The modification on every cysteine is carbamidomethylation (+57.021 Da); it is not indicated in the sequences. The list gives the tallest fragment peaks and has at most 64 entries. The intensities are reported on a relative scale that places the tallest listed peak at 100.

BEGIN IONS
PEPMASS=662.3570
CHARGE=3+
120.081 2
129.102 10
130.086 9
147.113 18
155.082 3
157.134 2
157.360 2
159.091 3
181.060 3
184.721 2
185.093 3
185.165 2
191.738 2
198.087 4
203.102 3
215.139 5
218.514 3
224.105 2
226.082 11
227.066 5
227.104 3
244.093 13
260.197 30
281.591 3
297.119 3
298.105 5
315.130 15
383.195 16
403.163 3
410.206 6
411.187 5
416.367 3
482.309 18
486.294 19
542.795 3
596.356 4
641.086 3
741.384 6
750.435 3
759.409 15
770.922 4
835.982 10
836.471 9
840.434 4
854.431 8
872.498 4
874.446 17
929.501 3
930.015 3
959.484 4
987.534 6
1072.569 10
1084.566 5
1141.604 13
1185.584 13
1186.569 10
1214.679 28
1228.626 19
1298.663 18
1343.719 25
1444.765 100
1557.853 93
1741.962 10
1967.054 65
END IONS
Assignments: 147.113 is y1, 260.197 is y2, 486.294 is y4, 1214.679 is y11, 1343.719 is y12, 1444.765 is y13, 1557.853 is y14, 835.982 is y15 2+, 1741.962 is y16, 244.093 is b2, 315.130 is b3, 129.102 is y1-H2O, 130.086 is y1-NH3, 770.922 is y14-NH3 2+, 226.082 is b2-H2O, 227.066 is b2-NH3, 297.119 is b3-H2O, 298.105 is b3-NH3, 410.206 is b4-H2O, 411.187 is b4-NH3, 741.384 is b14-H2O 2+, 854.431 is b16-H2O 2+, 215.139 is int LT, 227.104 is int EP
Shortlist:
1. QDALLTESAALRTEPELK	very strong, 99%
PTMs: none | Molecular formula: C85H145N23O31 | Calculated monoisotopic mass: 1984.0477 Da | Mass error: +0.7 ppm | Share of listed intensity explained: 59% | Backbone bonds with an ion: 9 of 17 | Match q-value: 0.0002 | Neutral mass: 1984.049 Da | Residues the ladder does not order: Q1-D2, S8-E14, P15-E16

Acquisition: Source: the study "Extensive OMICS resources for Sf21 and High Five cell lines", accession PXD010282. The study's record names Spodoptera frugiperda and Trichoplusia ni. The sample: strain: High Five; material: cells; extract: tryptic peptides, high pH reversed-phase prefractionated; method: MaxQuant Andromeda peak list, HCD FTMS. Proteins were digested with trypsin. The peak lists were processed by MaxQuant, which moves fragments of known charge to their 1+ m/z.